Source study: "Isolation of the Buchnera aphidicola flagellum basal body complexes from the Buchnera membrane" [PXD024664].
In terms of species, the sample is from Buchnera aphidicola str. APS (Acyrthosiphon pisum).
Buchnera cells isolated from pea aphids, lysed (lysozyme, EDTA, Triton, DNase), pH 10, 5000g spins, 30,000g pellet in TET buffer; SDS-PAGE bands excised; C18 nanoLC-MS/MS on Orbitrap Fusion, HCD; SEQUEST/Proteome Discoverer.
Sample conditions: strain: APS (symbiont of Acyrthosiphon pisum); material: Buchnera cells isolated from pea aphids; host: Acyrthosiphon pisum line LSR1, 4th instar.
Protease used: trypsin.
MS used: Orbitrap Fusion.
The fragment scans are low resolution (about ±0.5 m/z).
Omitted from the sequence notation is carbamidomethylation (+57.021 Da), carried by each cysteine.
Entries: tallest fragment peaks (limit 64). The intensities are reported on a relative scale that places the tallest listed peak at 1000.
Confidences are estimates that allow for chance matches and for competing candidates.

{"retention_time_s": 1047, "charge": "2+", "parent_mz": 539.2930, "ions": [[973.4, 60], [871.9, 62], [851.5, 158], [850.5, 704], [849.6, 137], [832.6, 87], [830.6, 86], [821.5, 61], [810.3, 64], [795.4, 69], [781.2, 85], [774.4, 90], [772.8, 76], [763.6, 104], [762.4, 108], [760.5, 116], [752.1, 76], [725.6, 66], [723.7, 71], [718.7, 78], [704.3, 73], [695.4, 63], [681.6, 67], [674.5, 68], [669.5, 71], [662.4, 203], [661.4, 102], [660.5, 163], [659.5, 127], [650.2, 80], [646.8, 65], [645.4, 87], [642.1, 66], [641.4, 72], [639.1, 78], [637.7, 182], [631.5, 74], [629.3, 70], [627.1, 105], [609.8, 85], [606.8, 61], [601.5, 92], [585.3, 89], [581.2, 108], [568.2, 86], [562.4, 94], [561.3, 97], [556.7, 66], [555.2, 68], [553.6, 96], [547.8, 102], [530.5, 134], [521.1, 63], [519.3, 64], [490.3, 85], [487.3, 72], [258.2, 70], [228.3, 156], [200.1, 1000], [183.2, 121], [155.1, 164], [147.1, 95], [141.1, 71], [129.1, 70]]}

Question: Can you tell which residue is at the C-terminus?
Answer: Lysine (K).

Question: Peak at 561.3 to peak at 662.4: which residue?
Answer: The distance between the peaks is 101.1, which fits the residue mass of threonine (T), 101.0.

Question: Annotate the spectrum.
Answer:
147.1 y1
490.3 y4
561.3 y5
662.4 y6
850.5 y8
228.3 b2
129.1 y1-H2O
258.2 y2-H2O
645.4 y6-NH3
200.1 a2
530.5 p-H2O++
851.5 y8 isotope

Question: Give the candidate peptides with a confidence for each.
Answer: NISTTATLEK 0.99

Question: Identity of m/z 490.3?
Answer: The ion y4 gives the peak at m/z 490.3; it corresponds to the last 4 residues (TLEK), charge 1+.

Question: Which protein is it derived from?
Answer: Argininosuccinate synthase (argG, P57158), residues 168 to 177.

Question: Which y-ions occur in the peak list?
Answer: y1, y4, y5, y6 and y8.